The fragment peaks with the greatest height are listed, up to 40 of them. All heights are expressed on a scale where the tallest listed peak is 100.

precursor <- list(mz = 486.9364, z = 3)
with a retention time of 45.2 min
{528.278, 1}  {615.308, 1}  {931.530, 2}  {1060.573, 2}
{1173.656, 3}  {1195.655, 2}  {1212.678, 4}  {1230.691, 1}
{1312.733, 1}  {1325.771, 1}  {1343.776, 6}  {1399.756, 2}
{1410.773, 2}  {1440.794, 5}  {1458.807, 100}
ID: [+42.0106]-SRIESLTRARID, 90%
Modifications: acetylation on the N-terminus
Formula: C60H107N21O21
Calculated monoisotopic mass: 1457.7950 Da
Share of listed intensity explained: 88%
Backbone bonds with an ion: 6 of 11
From protein: Rho guanine nucleotide exchange factor 2 (ARHGEF2, Q92974)
Position in protein: 2-13
Measured neutral mass: 1457.787 Da
Ion assignments: 528.278 [b(4)], 615.308 [b(5)], 931.530 [y(8)], 1060.573 [y(9)], 1173.656 [y(10)], 1195.655 [b(10)-NH3], 1212.678 [b(10)], 1312.733 [y(11)-NH3], 1325.771 [b(11)], 1458.807 [prec]

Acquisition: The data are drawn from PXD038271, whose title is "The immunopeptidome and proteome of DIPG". Sample source (organism): Homo sapiens. Sample conditions: strain: SU-DIPG35; material: cultured cells; health: diffuse intrinsic pontine glioma; medium: tumor stem medium; extract: HLA-A2 peptide pull-down (BB7.2); method: Q Exactive Plus, nanoLC-MS/MS DDA. There was no protease digestion in this experiment.